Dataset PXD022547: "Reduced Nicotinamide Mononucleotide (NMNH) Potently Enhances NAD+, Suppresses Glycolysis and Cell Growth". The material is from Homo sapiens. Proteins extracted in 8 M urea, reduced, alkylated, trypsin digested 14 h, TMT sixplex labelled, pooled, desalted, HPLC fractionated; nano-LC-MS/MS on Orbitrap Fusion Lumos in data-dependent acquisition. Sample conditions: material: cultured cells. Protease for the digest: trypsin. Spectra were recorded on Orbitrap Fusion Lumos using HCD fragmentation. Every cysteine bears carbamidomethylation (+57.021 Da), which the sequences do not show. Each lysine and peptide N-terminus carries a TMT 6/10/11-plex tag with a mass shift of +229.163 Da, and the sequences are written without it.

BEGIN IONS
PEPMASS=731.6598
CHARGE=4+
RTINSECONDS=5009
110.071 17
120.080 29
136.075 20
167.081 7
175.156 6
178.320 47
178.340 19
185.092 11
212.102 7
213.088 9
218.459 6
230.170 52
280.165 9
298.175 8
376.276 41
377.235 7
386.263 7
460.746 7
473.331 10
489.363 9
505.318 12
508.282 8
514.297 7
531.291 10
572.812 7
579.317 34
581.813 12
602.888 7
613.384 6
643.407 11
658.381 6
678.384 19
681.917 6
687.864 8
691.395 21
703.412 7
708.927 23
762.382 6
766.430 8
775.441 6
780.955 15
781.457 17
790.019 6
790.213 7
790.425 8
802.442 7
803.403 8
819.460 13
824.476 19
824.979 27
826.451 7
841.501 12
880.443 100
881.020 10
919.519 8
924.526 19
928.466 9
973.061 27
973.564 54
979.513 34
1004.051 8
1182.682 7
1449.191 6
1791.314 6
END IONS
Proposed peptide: FMAVSDVPSLSVGKEVQWEK
Est. probability: 99%
Modifications: only the fixed ones
Elemental formula: C125[13C]12H218N27[15N]3O37S
Matched intensity: 58%
Protein: Focadhesin (FOCAD, Q5VW36)
Protein's organism: Homo sapiens
Precursor neutral mass: 2922.610 Da
Order not shown by the fragments: S5-D6, P8-S9, V12-V16
Peaks accounted for:
b6	880.44
y13++ isotope	973.56
cleaved tag	230.17
y1	376.28
b3	579.32
b7	979.51
imm. F	120.08
y13++	973.06
y10++ isotope	824.98
y3	691.40
y10++	824.48
b4	678.38
y9++ isotope	781.46
y9++	780.96
y4	819.46
y2	505.32
int PS	185.09
y11++	881.02
int PSL-H2O	280.17
int PSL	298.18
b2	508.28
int PS-H2O	167.08
b1	377.24